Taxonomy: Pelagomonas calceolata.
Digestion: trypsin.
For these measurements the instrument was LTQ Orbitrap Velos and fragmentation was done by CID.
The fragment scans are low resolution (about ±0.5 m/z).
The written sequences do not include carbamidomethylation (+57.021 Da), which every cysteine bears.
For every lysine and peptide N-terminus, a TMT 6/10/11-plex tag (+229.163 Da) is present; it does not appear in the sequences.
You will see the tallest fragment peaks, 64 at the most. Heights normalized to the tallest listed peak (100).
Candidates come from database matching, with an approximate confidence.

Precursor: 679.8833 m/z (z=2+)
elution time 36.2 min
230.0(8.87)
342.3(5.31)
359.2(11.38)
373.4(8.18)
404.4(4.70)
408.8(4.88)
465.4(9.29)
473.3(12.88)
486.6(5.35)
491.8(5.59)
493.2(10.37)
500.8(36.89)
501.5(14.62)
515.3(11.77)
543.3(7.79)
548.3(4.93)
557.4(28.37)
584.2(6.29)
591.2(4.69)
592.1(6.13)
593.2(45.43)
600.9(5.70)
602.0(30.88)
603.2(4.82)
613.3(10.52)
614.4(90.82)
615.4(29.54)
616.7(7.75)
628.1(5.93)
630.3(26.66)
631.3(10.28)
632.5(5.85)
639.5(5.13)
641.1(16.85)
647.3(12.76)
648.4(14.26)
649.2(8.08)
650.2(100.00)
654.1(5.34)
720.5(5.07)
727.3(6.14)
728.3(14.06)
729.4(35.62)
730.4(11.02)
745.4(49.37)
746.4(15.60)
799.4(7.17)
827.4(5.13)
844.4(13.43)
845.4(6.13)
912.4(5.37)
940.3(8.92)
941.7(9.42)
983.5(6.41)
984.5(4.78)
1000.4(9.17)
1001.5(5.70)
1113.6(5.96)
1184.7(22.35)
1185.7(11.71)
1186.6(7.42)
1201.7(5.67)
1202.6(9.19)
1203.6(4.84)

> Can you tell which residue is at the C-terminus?
Arginine, symbol R.

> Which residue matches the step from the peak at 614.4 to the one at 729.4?
Measured gap 115.0 versus residue mass 115.0: a match to aspartate (D).

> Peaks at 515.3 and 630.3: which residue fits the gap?
With a residue mass of 115.0, aspartate (D) matches the gap of 115.0.

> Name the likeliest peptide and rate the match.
{"ERDDALALAR": 0.99}

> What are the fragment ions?
359.2 y3 or b1; 465.4 b6^2; 500.8 y9^2 or b7^2; 515.3 b2; 543.3 y5; 557.4 b8^2; 593.2 b9^2; 613.3 b3-NH3; 614.4 y6; 615.4 y6 M+1; 630.3 b3; 631.3 b3 M+1; 727.3 b4-H2O; 728.3 b4-NH3; 729.4 y7; 730.4 y7 M+1; 745.4 b4; 746.4 b4 M+1; 799.4 b5-NH3; 827.4 y8-NH3; 844.4 y8; 845.4 y8 M+1; 912.4 b6-NH3; 1000.4 y9 or b7; 1113.6 b8; 1184.7 b9; 1185.7 b9 M+1

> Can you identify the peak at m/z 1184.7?
m/z 1184.7 is labelled b9, which refers to the first 9 residues (ERDDALALA), charge 1+.

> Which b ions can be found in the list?
b2, b3, b4, b6, b8 and b9.

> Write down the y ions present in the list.
y5, y6, y7 and y8.

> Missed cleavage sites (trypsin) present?
1, located after R2.